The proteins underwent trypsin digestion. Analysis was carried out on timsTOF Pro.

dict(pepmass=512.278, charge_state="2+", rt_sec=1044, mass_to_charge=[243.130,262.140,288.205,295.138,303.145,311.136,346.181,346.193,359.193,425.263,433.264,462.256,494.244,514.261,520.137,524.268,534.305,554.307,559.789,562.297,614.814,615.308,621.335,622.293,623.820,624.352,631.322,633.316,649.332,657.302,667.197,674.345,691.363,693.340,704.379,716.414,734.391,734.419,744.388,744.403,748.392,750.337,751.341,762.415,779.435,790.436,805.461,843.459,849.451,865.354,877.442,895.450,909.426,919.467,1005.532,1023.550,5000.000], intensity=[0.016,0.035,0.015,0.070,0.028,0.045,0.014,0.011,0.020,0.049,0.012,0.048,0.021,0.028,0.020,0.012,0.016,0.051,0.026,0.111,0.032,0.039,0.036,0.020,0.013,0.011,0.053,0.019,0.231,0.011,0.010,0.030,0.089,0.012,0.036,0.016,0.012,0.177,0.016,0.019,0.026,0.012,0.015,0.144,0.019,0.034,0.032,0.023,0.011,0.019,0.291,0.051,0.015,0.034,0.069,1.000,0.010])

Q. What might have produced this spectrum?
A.
- YRIESIDK (prob. 99%)

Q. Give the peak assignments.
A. 262.140 [y2]; 303.145 [b2-NH3]; 462.256 [y4]; 534.305 [a4]; 562.297 [b4]; 621.335 [a5]; 631.322 [b5-H2O]; 649.332 [b5]; 704.379 [y6]; 734.419 [a6]; 744.403 [b6-H2O]; 762.415 [b6]; 843.459 [y7-NH3]; 849.451 [a7]; 877.442 [b7]; 1023.550 [parent]